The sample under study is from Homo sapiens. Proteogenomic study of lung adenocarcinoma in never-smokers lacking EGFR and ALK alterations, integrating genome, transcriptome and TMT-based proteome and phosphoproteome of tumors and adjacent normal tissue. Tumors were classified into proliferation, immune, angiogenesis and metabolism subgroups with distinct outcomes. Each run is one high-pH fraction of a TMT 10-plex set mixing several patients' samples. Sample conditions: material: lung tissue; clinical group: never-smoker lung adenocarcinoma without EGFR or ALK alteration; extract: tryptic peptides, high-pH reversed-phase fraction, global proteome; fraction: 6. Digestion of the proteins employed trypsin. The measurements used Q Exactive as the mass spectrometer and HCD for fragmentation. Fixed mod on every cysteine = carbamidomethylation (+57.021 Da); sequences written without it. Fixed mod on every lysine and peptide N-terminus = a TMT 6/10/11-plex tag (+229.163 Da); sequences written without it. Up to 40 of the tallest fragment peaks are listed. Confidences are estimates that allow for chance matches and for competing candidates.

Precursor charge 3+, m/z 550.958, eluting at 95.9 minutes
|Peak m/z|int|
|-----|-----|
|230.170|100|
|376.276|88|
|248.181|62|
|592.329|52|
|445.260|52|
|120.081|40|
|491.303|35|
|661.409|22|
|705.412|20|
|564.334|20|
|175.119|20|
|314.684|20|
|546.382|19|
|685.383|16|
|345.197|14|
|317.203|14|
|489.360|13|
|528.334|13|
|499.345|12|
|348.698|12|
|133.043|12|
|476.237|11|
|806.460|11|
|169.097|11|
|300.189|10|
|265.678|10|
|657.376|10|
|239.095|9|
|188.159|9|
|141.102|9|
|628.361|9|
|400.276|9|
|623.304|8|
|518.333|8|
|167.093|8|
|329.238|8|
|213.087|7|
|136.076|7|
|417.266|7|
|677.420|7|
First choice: SQFLTCGHDK
P(correct): 0.99
PTMs: only the fixed ones; Calculated monoisotopic mass: 1649.8601 Da; Share of listed intensity explained: 61%; Residues the ladder does not order: none
Ion assignments:
m/z 230.170: cleaved tag
m/z 376.276: y1
m/z 592.329: b3
m/z 445.260: b2
m/z 120.081: Imm-F
m/z 491.303: y2
m/z 705.412: b4
m/z 564.334: a3
m/z 314.684: y3^2+
m/z 685.383: y4
m/z 317.203: b1
m/z 133.043: Imm-C(cam)
m/z 806.460: b5
m/z 628.361: y3
m/z 417.266: a2
m/z 677.420: a4